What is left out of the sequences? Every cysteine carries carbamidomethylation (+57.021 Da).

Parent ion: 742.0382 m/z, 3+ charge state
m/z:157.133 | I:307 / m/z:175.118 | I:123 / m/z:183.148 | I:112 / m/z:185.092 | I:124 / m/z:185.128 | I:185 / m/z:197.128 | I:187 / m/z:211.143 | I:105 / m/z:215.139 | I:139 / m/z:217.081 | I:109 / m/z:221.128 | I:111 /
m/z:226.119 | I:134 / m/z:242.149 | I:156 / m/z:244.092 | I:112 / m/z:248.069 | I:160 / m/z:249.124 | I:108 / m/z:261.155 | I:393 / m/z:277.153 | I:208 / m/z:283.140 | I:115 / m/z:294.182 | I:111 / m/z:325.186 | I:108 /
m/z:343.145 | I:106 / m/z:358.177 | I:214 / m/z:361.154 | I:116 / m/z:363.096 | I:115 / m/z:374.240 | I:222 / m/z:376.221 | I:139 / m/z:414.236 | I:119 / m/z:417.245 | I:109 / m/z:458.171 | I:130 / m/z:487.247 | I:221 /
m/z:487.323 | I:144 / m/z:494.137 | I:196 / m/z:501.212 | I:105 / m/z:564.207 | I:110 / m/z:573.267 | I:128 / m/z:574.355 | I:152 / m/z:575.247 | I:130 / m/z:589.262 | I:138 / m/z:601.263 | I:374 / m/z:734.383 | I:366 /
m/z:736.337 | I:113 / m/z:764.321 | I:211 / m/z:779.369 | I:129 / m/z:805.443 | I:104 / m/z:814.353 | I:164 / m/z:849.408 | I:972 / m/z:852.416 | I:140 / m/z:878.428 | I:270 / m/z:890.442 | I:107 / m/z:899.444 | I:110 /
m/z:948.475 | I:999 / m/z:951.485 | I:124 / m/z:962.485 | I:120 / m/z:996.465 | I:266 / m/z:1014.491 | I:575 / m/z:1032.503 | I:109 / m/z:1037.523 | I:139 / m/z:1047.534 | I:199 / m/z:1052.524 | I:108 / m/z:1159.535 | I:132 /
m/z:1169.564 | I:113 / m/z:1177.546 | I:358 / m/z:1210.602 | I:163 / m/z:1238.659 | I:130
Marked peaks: 261.155 -> y2; 374.240 -> y3; 487.323 -> y4; 574.355 -> y5; 734.383 -> y6; 849.408 -> y7; 948.475 -> y8; 1047.534 -> y9; 1210.602 -> y10; 185.128 -> b2; 242.149 -> b3; 414.236 -> b5; 1014.491 -> b11; 1177.546 -> b12; 996.465 -> b11-H2O; 1159.535 -> b12-H2O; 157.133 -> a2; 183.148 -> int PI-CO; 211.143 -> int PI; 244.092 -> int GGE; 248.069 -> int CS; 343.145 -> int CSL-H2O; 358.177 -> int PIM[+15.9949]; 361.154 -> int CSL; 363.096 -> int DCS; 601.263 -> int PIM[+15.9949]GGE
Best match: AIGATPIM[+15.9949]GGEYVVDCSLINK
Match confidence: near certain, 99%
Formula: C96H158N24O32S2
Theoretical neutral mass: 2223.0915 Da
Share of listed intensity explained: 58%
Backbone bonds with an ion: 12 of 20
Protein match: Peptidase A1 domain-containing protein (g.33606, A0A1B6GQU6)
Observed mass: 2223.093 Da
Residues whose order the peaks leave open: A1-I2, A4-T5, P6-E11, N20-K21

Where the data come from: Experimental condition: organism: Cuerna striata; material: spermatostyles (pooled from several males); extract: SDS-PAGE gel slice, in-gel tryptic digest; fraction: gel slice 4. Proteolysis: trypsin. Instrument used: Orbitrap Fusion Lumos.